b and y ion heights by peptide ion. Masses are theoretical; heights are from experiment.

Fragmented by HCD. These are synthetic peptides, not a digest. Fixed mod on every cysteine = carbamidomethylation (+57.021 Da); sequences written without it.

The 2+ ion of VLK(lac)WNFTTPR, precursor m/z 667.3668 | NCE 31
175.119=1.00 y1
213.160=0.45 b2
272.172=0.84 y2
311.171=0.04 y5^2
357.203=0.01 b5^2
368.193=0.04 y6^2
373.219=0.23 y3
413.276=0.50 b3
474.267=0.32 y4
561.291=0.04 y8^2
599.355=0.11 b4
617.833=0.03 y9^2
621.336=0.31 y5
735.378=0.52 y6
860.466=0.04 b6
921.458=0.85 y7
961.514=0.05 b7
1121.574=0.22 y8

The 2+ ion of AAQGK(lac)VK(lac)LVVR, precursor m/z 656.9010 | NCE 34
143.081=0.16 b2
175.119=0.46 y1
271.140=0.09 b3
274.187=0.19 y2
328.162=0.07 b4
373.256=0.15 y3
414.235=0.05 b7^2
486.340=0.23 y4
528.278=0.05 b5
627.346=0.05 b6
686.456=0.62 y5
785.524=0.65 y6
985.640=0.17 y7
1042.662=1.00 y8
1170.720=0.06 y9

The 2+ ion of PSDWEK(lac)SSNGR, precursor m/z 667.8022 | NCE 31
175.119=0.43 y1
185.092=0.52 b2
232.140=0.10 y2
300.119=0.89 b3
346.183=0.11 y3
433.215=0.26 y4
486.198=0.14 b4
520.247=0.73 y5
580.746=0.02 b10^2
615.241=0.11 b5
619.276=0.11 y10^2
720.363=0.91 y6
815.357=0.23 b6
849.406=1.00 y7
1035.485=0.63 y8
1150.512=0.50 y9
1160.485=0.02 b10
1237.544=0.78 y10